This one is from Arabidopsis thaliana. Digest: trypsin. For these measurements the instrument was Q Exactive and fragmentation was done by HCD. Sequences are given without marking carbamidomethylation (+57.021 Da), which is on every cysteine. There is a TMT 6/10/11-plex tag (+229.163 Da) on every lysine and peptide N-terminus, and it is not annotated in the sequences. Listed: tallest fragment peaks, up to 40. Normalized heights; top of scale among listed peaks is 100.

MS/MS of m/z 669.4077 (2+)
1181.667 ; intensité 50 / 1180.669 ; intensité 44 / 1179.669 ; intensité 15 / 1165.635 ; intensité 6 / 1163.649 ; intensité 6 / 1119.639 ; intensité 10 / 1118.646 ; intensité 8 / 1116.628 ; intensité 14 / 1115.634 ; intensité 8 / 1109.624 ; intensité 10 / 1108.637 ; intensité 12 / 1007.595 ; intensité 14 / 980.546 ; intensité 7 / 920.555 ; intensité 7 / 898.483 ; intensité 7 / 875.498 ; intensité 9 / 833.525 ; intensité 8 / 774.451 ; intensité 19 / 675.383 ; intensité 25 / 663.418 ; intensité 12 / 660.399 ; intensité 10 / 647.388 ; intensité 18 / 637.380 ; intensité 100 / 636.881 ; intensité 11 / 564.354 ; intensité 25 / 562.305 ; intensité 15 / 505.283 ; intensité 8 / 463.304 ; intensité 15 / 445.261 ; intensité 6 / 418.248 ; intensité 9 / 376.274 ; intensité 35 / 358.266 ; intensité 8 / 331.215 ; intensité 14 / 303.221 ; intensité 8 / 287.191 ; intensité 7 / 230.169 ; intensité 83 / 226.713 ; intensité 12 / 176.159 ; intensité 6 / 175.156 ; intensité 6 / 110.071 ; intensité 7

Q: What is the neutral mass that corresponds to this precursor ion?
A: Neutral mass: 1336.801 Da; formula: (m/z − 1.00728) × 2.

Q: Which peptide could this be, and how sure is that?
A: TSSGLVTSK
Confidence: fairly high

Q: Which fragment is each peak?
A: 376.274 is y1 +K | 463.304 is y2 +S | 564.354 is y3 +T | 663.418 is y4 +V | 833.525 is y6 +GL | 920.555 is y7 +S | 1007.595 is y8 +S | 331.215 is b1 +T | 418.248 is b2 +S | 505.283 is b3 +S | 562.305 is b4 +G | 675.383 is b5 +L | 774.451 is b6 +V | 875.498 is b7 +T | 358.266 is y1-H2O | 303.221 is a1 | 647.388 is a5 | 660.399 is parent-H2O++ | 230.169 is whole tag

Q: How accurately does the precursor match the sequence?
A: Calculated m/z: 669.4057; error: +3.0 ppm.

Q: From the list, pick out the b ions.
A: b1, b2, b3, b4, b5, b6 and b7.

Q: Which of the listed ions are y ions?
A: y1, y2, y3, y4, y6, y7 and y8.